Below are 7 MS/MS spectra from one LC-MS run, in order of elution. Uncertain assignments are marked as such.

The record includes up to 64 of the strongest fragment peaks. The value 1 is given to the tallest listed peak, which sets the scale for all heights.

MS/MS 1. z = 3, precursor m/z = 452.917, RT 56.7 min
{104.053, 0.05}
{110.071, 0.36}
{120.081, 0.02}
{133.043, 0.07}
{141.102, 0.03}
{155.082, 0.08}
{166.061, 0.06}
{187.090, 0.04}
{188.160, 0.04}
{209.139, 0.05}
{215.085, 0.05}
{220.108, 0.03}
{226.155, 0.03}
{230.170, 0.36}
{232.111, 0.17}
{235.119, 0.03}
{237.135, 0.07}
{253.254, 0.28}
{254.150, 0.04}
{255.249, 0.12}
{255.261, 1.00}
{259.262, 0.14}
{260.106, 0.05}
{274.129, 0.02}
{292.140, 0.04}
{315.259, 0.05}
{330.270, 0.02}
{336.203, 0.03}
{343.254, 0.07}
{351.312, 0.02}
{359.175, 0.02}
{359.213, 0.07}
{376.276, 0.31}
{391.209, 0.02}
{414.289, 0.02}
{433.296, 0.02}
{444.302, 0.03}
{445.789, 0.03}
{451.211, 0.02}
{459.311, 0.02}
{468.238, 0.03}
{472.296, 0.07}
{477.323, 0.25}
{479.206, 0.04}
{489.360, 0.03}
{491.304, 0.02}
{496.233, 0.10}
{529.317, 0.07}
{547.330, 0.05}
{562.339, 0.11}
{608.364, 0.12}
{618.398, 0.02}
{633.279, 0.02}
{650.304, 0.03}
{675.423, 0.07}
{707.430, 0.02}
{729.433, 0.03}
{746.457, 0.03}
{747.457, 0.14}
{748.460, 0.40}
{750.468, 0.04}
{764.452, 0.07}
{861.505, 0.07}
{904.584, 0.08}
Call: C[Carbamidomethyl]VVHPGVMTK[TMT6plex]
Confidence: high, 99%
Competing matches: nothing close
Theoretical neutral mass: 1355.7257 Da
Marked peaks:
m/z 376.276: y1
m/z 477.323: y2
m/z 608.364: y3
m/z 707.430: y4
m/z 764.452: y5
m/z 861.505: y6
m/z 260.106: b2
m/z 359.175: b3
m/z 496.233: b4
m/z 650.304: b6
m/z 459.311: y2-H2O
m/z 133.043: a1
m/z 232.111: a2
m/z 468.238: a4
m/z 254.150: int. PGV
m/z 292.140: int. HPG
m/z 336.203: int. VVH
m/z 391.209: int. VHPG
m/z 104.053: imm(M)
m/z 110.071: imm(H)
m/z 230.170: whole tag

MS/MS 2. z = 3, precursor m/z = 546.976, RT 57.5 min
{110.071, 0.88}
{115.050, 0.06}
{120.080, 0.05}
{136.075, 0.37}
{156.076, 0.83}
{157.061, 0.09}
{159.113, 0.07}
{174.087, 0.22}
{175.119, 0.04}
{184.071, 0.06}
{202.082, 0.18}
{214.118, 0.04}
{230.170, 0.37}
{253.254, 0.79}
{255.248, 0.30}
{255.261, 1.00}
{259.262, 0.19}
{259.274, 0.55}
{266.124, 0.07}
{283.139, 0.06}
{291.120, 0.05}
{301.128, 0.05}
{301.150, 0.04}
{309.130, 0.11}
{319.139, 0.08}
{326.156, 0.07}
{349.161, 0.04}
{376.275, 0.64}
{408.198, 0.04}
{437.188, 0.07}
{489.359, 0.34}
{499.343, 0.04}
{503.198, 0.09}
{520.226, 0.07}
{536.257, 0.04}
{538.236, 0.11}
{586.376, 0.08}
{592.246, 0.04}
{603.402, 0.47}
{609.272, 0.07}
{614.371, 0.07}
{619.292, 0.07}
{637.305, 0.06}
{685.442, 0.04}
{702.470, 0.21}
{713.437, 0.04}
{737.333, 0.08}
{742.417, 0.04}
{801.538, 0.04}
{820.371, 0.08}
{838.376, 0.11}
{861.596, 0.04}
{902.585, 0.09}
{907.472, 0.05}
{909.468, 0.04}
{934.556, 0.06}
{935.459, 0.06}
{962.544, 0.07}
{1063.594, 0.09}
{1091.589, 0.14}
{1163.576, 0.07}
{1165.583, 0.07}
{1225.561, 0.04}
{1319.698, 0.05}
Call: NSVGNHQTVVNLK[TMT6plex]
Confidence: high, 99%
Competing matches: nothing close
Theoretical neutral mass: 1637.9052 Da
Marked peaks:
m/z 376.275: y1
m/z 489.359: y2
m/z 603.402: y3
m/z 702.470: y4
m/z 801.538: y5
m/z 902.585: y6
m/z 202.082: b2
m/z 301.150: b3
m/z 609.272: b6
m/z 737.333: b7
m/z 838.376: b8
m/z 586.376: y3-NH3
m/z 685.442: y4-NH3
m/z 184.071: b2-H2O
m/z 283.139: b3-H2O
m/z 592.246: b6-NH3
m/z 820.371: b8-H2O
m/z 174.087: a2
m/z 309.130: int. GNH
m/z 408.198: int. VGNH
m/z 437.188: int. GNHQ
m/z 110.071: imm(H)
m/z 230.170: whole tag

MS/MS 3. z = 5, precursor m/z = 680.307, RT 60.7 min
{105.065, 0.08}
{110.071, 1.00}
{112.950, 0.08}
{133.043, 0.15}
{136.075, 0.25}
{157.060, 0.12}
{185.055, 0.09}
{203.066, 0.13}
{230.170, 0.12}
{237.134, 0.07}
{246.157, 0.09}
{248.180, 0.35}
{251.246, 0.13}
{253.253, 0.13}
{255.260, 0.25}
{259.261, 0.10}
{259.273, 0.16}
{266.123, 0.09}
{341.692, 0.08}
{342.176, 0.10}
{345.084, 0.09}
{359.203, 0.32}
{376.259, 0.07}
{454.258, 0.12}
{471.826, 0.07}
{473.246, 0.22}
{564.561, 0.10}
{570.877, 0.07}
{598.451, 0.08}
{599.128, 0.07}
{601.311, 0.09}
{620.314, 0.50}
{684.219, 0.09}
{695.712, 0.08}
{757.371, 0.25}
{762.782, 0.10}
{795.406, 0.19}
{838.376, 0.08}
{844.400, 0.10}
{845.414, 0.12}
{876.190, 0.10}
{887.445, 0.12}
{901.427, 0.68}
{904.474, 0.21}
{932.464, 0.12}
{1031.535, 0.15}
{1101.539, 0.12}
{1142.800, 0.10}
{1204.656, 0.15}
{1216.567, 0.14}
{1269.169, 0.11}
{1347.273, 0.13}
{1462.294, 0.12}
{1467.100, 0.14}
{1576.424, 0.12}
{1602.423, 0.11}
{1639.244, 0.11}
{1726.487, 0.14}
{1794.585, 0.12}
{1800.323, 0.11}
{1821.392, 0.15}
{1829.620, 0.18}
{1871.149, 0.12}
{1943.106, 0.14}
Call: [TMT6plex]-HSHGFHVHQYGDTSN[Deamidated]SC[Carbamidomethyl]DSLGSHFNPSR
Confidence: low, 60%
Competing matches: [TMT6plex]-HSHGFHVHQ[Deamidated]YGDTSNSC[Carbamidomethyl]DSLGSHFNPSR (very low, 20%); [TMT6plex]-HSHGFHVHQYGDTSNSC[Carbamidomethyl]DSLGSHFNPSR at M+1 (very low, 10%)
The extra dalton could be deamidation or an isotope peak.
Marked peaks, taking the likeliest candidate:
m/z 359.203: y3
m/z 473.246: y4
m/z 620.314: y5
m/z 757.371: y6
m/z 844.400: y7
m/z 901.427: y8
m/z 1101.539: y10
m/z 1216.567: y11
m/z 454.258: b2
m/z 795.406: b5
m/z 932.464: b6
m/z 1031.535: b7
m/z 342.176: y3-NH3
m/z 904.474: a6
m/z 185.055: int. SN[Deamidated]-H2O
m/z 203.066: int. SN[Deamidated]
m/z 237.134: int. HV
m/z 266.123: int. HQ
m/z 110.071: imm(H)
m/z 133.043: imm(C(cam))
m/z 136.075: imm(Y)
m/z 230.170: whole tag

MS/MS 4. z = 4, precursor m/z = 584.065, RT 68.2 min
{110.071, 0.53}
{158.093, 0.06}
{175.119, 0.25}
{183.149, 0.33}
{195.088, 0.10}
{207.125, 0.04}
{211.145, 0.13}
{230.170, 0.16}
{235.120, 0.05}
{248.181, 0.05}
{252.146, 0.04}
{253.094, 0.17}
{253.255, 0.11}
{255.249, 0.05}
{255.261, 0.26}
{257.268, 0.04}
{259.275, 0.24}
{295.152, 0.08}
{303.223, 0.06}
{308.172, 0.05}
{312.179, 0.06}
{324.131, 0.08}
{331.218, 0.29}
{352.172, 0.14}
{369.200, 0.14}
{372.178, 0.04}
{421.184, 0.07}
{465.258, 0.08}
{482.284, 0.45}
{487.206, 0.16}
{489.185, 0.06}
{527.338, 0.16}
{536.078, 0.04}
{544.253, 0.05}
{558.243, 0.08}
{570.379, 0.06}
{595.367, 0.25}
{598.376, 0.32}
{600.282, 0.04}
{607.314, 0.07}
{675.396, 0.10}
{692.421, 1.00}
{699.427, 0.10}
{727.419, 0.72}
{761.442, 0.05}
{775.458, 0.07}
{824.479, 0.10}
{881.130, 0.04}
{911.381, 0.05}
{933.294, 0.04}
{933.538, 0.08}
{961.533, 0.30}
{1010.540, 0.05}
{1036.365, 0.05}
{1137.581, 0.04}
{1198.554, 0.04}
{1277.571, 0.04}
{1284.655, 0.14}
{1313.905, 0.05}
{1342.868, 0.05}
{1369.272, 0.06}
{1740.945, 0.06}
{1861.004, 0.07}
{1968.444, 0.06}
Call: [TMT6plex]-TPVAEPHHDAPLM[Oxidation]PIIGHR
Confidence: medium, 75%
Competing matches: [TMT6plex]-TPVAEPHHDAP[Oxidation]LMPIIGHR (very low, 20%)
Positional isomers that this scan does not fully resolve.
Marked peaks, taking the likeliest candidate:
m/z 175.119: y1
m/z 312.179: y2
m/z 369.200: y3
m/z 482.284: y4
m/z 595.367: y5
m/z 692.421: y6
m/z 331.218: b1
m/z 527.338: b3
m/z 598.376: b4
m/z 727.419: b5
m/z 824.479: b6
m/z 961.533: b7
m/z 607.314: b9^2+
m/z 1284.655: b10
m/z 158.093: y1-NH3
m/z 295.152: y2-NH3
m/z 352.172: y3-NH3
m/z 465.258: y4-NH3
m/z 675.396: y6-NH3
m/z 775.458: y7-CH4SO
m/z 303.223: a1
m/z 570.379: a4
m/z 699.427: a5
m/z 933.538: a7
m/z 183.149: int. PL-CO
m/z 195.088: int. GH
m/z 207.125: int. PH-CO
m/z 211.145: int. PL
m/z 235.120: int. PH
m/z 253.094: int. HD
m/z 308.172: int. IGH
m/z 324.131: int. HDA
m/z 372.178: int. PHH
m/z 421.184: int. HDAP
m/z 487.206: int. PHHD
m/z 558.243: int. PHHDA
m/z 110.071: imm(H)
m/z 230.170: whole tag

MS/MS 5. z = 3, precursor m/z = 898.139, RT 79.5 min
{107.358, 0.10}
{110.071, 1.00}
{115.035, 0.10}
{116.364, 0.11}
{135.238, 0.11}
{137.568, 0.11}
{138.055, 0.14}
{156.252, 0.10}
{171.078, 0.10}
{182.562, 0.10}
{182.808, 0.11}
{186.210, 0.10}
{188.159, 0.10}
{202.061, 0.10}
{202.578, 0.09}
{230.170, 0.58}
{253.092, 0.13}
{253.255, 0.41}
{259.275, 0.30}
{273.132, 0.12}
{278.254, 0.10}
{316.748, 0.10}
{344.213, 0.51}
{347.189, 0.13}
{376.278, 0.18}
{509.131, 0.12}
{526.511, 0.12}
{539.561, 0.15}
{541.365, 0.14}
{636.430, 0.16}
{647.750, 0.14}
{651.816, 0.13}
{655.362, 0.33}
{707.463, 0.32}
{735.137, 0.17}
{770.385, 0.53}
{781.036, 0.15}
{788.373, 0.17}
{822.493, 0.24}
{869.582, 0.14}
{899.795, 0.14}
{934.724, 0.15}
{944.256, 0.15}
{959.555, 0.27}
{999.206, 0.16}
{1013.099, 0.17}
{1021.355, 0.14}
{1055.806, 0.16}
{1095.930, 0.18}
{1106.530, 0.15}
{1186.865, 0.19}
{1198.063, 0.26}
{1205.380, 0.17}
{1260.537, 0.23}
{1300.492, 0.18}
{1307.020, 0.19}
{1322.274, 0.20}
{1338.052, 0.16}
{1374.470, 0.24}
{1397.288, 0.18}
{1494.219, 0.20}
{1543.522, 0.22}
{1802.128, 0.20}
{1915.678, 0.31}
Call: [TMT6plex]-NPVDDHHDAPIVGHHDAFLK[TMT6plex]
Confidence: fairly high, 90%
Competing matches: nothing close
Theoretical neutral mass: 2691.3923 Da
Marked peaks:
m/z 376.278: y1
m/z 636.430: y3
m/z 707.463: y4
m/z 822.493: y5
m/z 959.555: y6
m/z 344.213: b1
m/z 655.362: b4
m/z 770.385: b5
m/z 110.071: imm(H)
m/z 230.170: whole tag

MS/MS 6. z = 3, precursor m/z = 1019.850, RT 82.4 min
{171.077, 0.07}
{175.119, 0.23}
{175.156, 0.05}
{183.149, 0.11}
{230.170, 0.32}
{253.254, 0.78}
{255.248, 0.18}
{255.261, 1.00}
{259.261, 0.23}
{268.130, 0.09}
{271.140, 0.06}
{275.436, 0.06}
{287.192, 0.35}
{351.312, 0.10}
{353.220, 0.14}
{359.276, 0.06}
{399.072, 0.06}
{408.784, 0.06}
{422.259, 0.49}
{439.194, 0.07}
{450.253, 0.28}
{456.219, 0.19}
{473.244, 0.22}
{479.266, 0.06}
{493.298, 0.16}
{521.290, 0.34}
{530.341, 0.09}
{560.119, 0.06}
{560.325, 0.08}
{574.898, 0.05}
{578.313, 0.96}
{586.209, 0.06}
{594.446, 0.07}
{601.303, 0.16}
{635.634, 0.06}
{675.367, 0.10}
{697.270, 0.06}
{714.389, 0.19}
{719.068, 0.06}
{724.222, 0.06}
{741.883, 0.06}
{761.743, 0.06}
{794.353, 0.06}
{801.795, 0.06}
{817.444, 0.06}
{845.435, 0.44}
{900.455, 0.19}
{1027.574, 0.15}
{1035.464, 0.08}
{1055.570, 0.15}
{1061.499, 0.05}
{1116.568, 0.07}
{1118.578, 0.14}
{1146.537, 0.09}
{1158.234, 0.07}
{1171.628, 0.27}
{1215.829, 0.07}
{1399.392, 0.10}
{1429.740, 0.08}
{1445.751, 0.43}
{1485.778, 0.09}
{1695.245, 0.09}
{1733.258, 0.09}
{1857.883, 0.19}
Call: [TMT6plex]-GYAGPP[Oxidation]GP[Oxidation]IGSP[Oxidation]GQDGDK[TMT6plex]GEIGAP[Oxidation]GQR
Confidence: very low, 35%
Competing matches: something else (medium, 65%)
Marked peaks:
m/z 175.119: y1
m/z 473.244: y4
m/z 601.303: y6
m/z 714.389: y7
m/z 900.455: y9
m/z 1429.740: y12
m/z 287.192: b1
m/z 450.253: b2
m/z 521.290: b3
m/z 578.313: b4
m/z 675.367: b5
m/z 845.435: b7
m/z 456.219: y4-NH3
m/z 422.259: a2
m/z 493.298: a3
m/z 817.444: a7
m/z 171.077: int. P[Oxidation]G
m/z 268.130: int. GPP[Oxidation]
m/z 586.209: int. P[Oxidation]GQDGD
m/z 230.170: whole tag

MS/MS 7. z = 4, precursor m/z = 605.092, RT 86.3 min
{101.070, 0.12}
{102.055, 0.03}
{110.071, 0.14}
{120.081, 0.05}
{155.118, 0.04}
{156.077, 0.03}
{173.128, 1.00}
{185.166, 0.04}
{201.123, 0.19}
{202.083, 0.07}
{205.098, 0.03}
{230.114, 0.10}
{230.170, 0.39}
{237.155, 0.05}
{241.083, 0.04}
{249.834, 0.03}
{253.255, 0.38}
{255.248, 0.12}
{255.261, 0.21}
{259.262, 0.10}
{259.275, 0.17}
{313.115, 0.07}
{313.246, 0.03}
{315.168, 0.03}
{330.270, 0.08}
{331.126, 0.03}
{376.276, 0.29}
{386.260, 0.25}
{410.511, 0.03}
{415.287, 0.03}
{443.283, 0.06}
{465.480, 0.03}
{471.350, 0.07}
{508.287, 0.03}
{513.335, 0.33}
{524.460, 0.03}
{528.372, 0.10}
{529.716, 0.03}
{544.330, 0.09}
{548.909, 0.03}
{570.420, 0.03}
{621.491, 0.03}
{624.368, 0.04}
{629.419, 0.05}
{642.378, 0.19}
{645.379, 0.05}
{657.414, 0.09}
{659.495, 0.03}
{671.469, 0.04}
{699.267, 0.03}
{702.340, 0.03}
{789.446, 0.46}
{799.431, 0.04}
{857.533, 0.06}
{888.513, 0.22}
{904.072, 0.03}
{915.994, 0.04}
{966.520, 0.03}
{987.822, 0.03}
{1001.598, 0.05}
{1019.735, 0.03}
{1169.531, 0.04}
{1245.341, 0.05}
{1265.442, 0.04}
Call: TVIK[TMT6plex]GETQESNLVFEHK[TMT6plex]
Confidence: high, 99%
Competing matches: nothing close
Theoretical neutral mass: 2416.3368 Da
Marked peaks:
m/z 376.276: y1
m/z 513.335: y2
m/z 642.378: y3
m/z 789.446: y4
m/z 888.513: y5
m/z 1001.598: y6
m/z 201.123: b2
m/z 671.469: b4
m/z 857.533: b6
m/z 624.368: y3-H2O
m/z 173.128: a2
m/z 202.083: int. SN
m/z 230.114: int. TQ
m/z 313.115: int. ESN-H2O
m/z 315.168: int. SNL
m/z 331.126: int. ESN
m/z 415.287: int. K[TMT6plex]G
m/z 471.350: int. IK[TMT6plex]
m/z 528.372: int. IK[TMT6plex]G
m/z 544.330: int. K[TMT6plex]GE
m/z 570.420: int. VIK[TMT6plex]
m/z 645.379: int. K[TMT6plex]GET
m/z 657.414: int. IK[TMT6plex]GE
m/z 101.070: imm(Q)
m/z 102.055: imm(E)
m/z 110.071: imm(H)
m/z 120.081: imm(F)
m/z 230.170: whole tag

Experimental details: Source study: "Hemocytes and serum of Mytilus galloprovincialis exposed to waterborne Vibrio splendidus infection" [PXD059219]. The sample material stems from Mytilus galloprovincialis. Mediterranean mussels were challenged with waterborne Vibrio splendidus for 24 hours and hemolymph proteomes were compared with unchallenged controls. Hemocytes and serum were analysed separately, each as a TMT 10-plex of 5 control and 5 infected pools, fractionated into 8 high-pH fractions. Protease for the digest: trypsin. The data come from LTQ Orbitrap Elite.